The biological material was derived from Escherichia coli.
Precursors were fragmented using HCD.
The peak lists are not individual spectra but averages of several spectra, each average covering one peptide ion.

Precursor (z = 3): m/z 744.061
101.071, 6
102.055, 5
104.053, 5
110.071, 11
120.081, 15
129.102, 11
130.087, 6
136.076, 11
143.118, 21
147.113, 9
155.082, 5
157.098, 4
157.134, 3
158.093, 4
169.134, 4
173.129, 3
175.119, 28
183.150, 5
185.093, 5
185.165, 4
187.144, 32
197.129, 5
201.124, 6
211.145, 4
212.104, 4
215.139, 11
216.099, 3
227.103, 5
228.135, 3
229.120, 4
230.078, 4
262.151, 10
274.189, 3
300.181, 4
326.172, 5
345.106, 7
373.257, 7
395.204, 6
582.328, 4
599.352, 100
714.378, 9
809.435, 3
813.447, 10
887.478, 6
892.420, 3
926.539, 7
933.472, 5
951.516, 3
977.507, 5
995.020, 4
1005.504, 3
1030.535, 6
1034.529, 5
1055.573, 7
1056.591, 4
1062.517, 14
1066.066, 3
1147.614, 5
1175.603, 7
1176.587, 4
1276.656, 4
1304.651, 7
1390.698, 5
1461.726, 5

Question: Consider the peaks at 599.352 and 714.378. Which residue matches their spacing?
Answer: Observed 115.026, residue mass 115.027, matched to aspartate (D).

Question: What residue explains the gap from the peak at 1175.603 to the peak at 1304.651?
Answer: Subtraction gives 129.048, which matches the residue mass of glutamate (E) (129.043).

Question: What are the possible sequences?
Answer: VAASQGVELGAGIEIVDPEVVR plus a sodium ion in place of a proton (+21.982 Da), site not determined, 0.99

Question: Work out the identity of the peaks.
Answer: {"101.071": "imm Q", "102.055": "imm E", "129.102": "int GV-CO", "143.118": "a(2)", "157.098": "int GV", "158.093": "y(1)-NH3", "175.119": "y(1)", "201.124": "int EV-CO", "216.099": "int SQ", "227.103": "int PE", "229.120": "int EV", "274.189": "y(2)", "300.181": "y(5)²⁺", "326.172": "int PEV", "373.257": "y(3)", "582.328": "y(5)-NH3", "599.352": "y(5)", "714.378": "y(6)", "809.435": "y(15)²⁺", "813.447": "y(7)", "887.478": "y(17)²⁺", "926.539": "y(8)", "951.516": "y(18)²⁺", "977.507": "a(11)", "995.020": "y(19)²⁺", "1005.504": "b(11)", "1030.535": "y(20)²⁺", "1034.529": "a(12)", "1055.573": "y(9)", "1056.591": "y(9)+i", "1062.517": "b(12)", "1066.066": "y(21)²⁺", "1147.614": "a(13)", "1175.603": "b(13)", "1176.587": "b(13)+i", "1276.656": "a(14)", "1304.651": "b(14)"}

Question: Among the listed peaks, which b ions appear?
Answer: b11, b12, b13 and b14.

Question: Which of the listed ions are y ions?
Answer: y1, y2, y3, y5, y6, y7, y8, y9, y15, y17, y18, y19, y20 and y21.

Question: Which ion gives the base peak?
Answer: m/z 599.352 corresponds to y(5), i.e. the last 5 residues (PEVVR), charge 1+.

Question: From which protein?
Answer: Phosphate acetyltransferase (pta, P0A9M8), residues 444 to 465.